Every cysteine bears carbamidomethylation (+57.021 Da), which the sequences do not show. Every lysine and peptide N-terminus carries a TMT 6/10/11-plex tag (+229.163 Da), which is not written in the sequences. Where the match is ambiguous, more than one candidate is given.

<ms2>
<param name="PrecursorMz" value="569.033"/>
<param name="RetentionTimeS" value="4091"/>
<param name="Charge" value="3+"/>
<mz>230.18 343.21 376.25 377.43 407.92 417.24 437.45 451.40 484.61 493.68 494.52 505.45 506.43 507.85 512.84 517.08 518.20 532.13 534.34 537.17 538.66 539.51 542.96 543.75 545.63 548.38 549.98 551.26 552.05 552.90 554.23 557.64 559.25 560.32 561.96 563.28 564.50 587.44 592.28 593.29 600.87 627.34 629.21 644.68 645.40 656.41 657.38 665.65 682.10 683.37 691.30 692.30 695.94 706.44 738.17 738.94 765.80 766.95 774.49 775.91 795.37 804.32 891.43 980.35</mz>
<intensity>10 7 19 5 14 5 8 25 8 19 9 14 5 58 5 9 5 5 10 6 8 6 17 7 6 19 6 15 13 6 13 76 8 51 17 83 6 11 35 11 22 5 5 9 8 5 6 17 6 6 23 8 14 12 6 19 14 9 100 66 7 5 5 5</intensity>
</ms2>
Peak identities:
mz,ion
376.25,y1 +K
505.45,y2 +E
592.28,y3 +S
691.30,y4 +V
804.32,y5 +L
891.43,y6 +S
560.32,y8^2 +LN
587.44,b1 +K
407.92,b3^2 +LN
451.40,b4^2 +S
507.85,b5^2 +L
557.64,b6^2 +V
600.87,b7^2 +S
665.65,b8^2 +E
683.37,b2-NH3
548.38,b6-H2O^2
563.28,parent-H2O^3
377.43,y1 isotope
506.43,y2 isotope
593.29,y3 isotope
692.30,y4 isotope
Call: KLNSLVSEK
Estimated confidence: 0.99
Modifications: only the fixed ones | Chemical formula: C68[13C]12H140N15[15N]3O21 | Matched intensity: 49% | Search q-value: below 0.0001 | Protein: Intraflagellar transport protein 81 homolog (Ift81, O35594) | Position in protein: 492-500 | Species: Mus musculus | Observed mass: 1704.077 Da | Order not shown by the fragments: L2-N3

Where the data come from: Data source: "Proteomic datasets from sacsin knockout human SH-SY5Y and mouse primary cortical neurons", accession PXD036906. Sample origin: Mus musculus. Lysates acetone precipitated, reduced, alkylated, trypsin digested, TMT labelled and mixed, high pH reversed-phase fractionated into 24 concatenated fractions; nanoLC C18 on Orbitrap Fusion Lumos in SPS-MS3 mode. Protease: trypsin. MS2 fragmentation method: CID. The fragment scans are low resolution (about ±0.5 m/z).